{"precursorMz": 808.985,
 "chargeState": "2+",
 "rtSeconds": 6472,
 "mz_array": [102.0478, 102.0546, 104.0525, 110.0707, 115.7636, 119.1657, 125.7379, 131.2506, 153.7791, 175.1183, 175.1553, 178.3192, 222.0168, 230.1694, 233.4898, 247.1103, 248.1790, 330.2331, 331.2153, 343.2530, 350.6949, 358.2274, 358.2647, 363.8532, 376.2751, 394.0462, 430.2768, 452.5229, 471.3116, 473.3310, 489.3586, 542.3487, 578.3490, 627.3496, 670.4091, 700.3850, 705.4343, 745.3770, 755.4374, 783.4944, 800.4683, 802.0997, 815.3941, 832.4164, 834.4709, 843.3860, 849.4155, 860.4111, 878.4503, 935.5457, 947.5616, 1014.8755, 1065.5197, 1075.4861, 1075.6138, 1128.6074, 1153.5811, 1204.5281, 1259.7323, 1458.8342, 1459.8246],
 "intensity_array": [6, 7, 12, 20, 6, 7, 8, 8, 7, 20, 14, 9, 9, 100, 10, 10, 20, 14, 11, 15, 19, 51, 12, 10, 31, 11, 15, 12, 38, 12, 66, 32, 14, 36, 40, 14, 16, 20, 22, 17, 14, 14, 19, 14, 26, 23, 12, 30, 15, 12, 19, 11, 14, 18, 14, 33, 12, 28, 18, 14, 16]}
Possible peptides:
1) (tmt)-QLAQIETDLK(tmt)	very strong
Molecular formula: C66[13C]8H127N15[15N]2O22
Explained intensity: 46%
Cleavages seen: 8 of 9
Species: Felis catus
Order not fixed by the main ion series: T7-D8
Matched peaks: 102.0546 is imm(E), 230.1694 is cleaved tag, 330.2331 is a1, 358.2274 is b1, 358.2647 is y1-H2O, 376.2751 is y1, 471.3116 is b2, 489.3586 is y2, 542.3487 is b3, 670.4091 is b4, 705.4343 is y4, 783.4944 is b5, 800.4683 is precursor-NH3^2, 834.4709 is y5, 947.5616 is y6, 1075.6138 is y7, 1128.6074 is b8, 1259.7323 is y9

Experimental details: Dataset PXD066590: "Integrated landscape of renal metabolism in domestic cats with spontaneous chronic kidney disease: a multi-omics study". The biological material was derived from Felis catus. Recorded for this sample: material: kidney cortex. Proteins were subjected to digestion with trypsin. The instrument was Orbitrap Fusion Lumos.